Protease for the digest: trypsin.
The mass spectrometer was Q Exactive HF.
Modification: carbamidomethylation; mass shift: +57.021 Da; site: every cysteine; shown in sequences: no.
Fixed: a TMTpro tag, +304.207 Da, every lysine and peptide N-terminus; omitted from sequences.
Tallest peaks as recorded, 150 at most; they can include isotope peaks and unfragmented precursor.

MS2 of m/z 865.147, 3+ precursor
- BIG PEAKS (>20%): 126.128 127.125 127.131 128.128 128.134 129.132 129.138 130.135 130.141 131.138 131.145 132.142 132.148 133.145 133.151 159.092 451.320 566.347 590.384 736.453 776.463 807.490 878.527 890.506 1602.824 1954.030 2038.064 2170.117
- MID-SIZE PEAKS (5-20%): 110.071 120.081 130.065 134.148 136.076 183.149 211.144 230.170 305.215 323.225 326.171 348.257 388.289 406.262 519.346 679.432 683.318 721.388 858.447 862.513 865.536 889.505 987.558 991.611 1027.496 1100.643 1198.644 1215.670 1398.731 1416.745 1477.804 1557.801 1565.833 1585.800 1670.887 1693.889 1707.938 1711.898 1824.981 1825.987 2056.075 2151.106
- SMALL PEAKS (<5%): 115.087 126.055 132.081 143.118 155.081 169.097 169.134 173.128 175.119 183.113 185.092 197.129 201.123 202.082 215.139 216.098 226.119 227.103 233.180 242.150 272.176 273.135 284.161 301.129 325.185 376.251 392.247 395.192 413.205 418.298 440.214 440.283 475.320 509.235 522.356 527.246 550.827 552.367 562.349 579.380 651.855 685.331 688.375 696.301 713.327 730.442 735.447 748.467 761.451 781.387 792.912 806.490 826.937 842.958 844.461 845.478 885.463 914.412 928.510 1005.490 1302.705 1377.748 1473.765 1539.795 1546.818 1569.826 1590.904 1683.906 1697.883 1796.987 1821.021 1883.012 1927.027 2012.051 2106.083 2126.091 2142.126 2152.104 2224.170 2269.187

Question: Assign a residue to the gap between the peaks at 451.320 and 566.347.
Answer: Spacing 115.027 -> aspartate (D), residue mass 115.027.

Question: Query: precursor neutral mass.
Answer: A neutral mass of 2592.419 Da follows from (m/z − 1.00728) × 3.

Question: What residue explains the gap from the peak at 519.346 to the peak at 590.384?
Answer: Gap: 71.038 | Match: alanine (A) | Residue mass: 71.037

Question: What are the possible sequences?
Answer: TLAWNPLDSNWLAAGLDK
Confidence: firm

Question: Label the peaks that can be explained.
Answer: tag reporter at 126.128, tag reporter at 127.125, tag reporter at 127.131, tag reporter at 128.128, tag reporter at 128.134, tag reporter at 129.132, tag reporter at 129.138, tag reporter at 130.135, tag reporter at 130.141, tag reporter at 131.138, tag reporter at 131.145, tag reporter at 132.142, tag reporter at 132.148, tag reporter at 133.145, tag reporter at 133.151, tag reporter at 134.148, W immonium at 159.092, PL-CO internal at 183.149, SN internal at 202.082, PL internal at 211.144, AGL internal at 242.150, WN-CO internal at 273.135, WN internal at 301.129, whole tag at 305.215, NPL internal at 325.185, PLD internal at 326.171, b1 at 406.262, PLDS internal at 413.205, NPLD internal at 440.214, y1 at 451.320, b2 at 519.346, PLDSN internal at 527.246, y2 at 566.347, b3 at 590.384, y3 at 679.432, PLDSNW internal at 713.327, y4 at 736.453, a4 at 748.467, b4 at 776.463, y5 at 807.490, a5 at 862.513, y6 at 878.527, b5 at 890.506, b6 at 987.558, y7 at 991.611, b7 at 1100.643, b8-NH3 at 1198.644, b8 at 1215.670, b9 at 1302.705, b10-H2O at 1398.731, b10 at 1416.745, b11-NH3 at 1585.800, b11 at 1602.824, b12-H2O at 1697.883, b17-NH3 at 2126.091

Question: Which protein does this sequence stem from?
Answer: Meiosis regulator for oocyte development (Mios, D3Z9C0), residues 118 to 135 (other genes whose proteins hold it: 1).

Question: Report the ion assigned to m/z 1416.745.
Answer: The peak at m/z 1416.745 is the ion b10, which here means the first 10 residues (TLAWNPLDSN), charge 1+.